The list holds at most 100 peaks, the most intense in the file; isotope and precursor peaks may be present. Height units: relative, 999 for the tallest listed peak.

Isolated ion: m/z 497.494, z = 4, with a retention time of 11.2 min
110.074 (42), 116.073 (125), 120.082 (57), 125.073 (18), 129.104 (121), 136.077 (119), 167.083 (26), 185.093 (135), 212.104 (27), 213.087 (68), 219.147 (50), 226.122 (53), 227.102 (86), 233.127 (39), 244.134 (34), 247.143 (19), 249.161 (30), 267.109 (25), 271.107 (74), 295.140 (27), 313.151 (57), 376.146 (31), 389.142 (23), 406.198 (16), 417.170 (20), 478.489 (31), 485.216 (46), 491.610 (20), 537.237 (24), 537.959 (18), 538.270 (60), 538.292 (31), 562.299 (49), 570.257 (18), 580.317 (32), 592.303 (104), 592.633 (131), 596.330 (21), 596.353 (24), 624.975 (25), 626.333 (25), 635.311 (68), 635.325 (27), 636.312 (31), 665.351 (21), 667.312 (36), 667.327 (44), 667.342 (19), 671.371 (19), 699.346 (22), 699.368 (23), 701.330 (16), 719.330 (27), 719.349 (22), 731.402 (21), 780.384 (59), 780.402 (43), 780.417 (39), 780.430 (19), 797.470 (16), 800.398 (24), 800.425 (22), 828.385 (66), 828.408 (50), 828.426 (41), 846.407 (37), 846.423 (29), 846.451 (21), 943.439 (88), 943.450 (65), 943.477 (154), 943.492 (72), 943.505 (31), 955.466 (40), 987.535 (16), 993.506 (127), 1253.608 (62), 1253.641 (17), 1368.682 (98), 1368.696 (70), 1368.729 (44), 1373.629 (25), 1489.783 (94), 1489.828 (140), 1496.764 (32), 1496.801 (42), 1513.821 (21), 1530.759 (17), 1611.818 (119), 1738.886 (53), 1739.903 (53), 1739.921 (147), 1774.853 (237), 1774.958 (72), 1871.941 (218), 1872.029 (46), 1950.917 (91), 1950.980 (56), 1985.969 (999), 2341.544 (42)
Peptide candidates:
1. DPYDKPNTIYIERHEP (confidence 0.99)
Matched intensity: 31% | Bond coverage: 9 of 15 | Protein: Sortilin-related receptor (SORL1, Q92673) | Protein positions: 256-271 | Species: Homo sapiens | Precursor neutral mass: 1985.947 Da | Residues the ladder does not order: D1-P2, P6-I9, R13-E15
Peak identities: [(116.073, "y1"), (538.270, "y4"), (667.312, "y5"), (780.402, "y6"), (943.450, "y7"), (1368.696, "y11"), (1496.801, "y12"), (1611.818, "y13"), (537.959, "y13+++"), (1774.853, "y14"), (592.303, "y14+++"), (213.087, "b2"), (376.146, "b3"), (1871.941, "b15"), (227.102, "y2-H2O"), (1253.641, "y10-H2O"), (185.093, "a2"), (295.140, "int PNT-H2O"), (313.151, "int PNT"), (406.198, "int YIE"), (562.299, "int YIER"), (110.074, "Imm-H"), (136.077, "Imm-Y"), (538.292, "y13+++ isotope"), (592.633, "y14+++ isotope")]

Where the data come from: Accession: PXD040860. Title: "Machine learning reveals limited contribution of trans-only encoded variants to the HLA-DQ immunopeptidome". Organism(s): Homo sapiens. Experimental condition: run type: fraction series; strain: IHW09072; material: HLA-homozygous B lymphoblastoid cells; medium: RPMI with 15% fetal bovine serum and sodium pyruvate; extract: HLA-DQ-bound peptides (SPVL3 antibody affinity eluate); fraction: RP-HPLC fraction 19. The analysis was done without digesting the sample with a protease. The peptides were measured on TripleTOF 5600.